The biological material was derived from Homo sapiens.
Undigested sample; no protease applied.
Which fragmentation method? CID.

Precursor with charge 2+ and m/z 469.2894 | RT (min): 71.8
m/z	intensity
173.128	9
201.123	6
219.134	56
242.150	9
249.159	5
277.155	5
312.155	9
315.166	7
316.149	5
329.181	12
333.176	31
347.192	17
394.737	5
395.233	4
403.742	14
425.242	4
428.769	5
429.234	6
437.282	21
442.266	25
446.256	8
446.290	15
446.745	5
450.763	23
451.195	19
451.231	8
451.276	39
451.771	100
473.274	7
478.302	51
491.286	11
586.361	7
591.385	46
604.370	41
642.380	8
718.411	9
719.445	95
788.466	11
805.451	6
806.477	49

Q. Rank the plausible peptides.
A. LPGPILQSI [98%]

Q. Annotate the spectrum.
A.
b7 719.445
y2 219.134
b5 478.302
b8 806.477
b6 591.385
y4-H2O 442.266
y3 347.192
y3-H2O 329.181
b8-H2O 788.466
internal LQ 242.150
y2-H2O 201.123
Likely interfering peptide: IYTIINSI, charge 2, m/z 468.77; its peaks: b2 277.155, y3 333.176, b4 491.286, b5 604.370, b6 718.411